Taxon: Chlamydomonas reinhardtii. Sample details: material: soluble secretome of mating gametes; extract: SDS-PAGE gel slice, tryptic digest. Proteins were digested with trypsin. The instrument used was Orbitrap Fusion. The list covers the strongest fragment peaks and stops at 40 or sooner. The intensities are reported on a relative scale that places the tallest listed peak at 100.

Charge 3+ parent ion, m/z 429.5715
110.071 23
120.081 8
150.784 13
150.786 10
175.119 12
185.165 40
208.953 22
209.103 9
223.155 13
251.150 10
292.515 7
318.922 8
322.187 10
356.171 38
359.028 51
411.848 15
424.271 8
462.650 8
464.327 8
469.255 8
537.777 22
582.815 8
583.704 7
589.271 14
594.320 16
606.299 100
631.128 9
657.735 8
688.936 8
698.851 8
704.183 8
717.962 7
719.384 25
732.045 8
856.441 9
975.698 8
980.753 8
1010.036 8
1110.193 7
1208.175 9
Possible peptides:
1) VLFAHLPNYGR (prob. 99%)
Modified residues: none
Calculated mass: 1285.6931 Da
Matched intensity: 58%
Protein: Clathrin heavy chain (CHLRE_02g101400v5, A0A2K3E2B8)
Organism: Chlamydomonas reinhardtii
Precursor neutral mass: 1285.693 Da
Stretches of unproven order: F3-A4, P7-G10
Fragment ions:
* 110.071 = Imm-H
* 120.081 = Imm-F
* 175.119 = y1
* 185.165 = a2
* 209.103 = AH internal
* 223.155 = HL-CO internal
* 251.150 = HL internal
* 322.187 = AHL internal
* 356.171 = FAH internal
* 469.255 = LFAH internal
* 537.777 = y9++
* 589.271 = y5-NH3
* 594.320 = y10++
* 606.299 = y5
* 719.384 = y6
* 856.441 = y7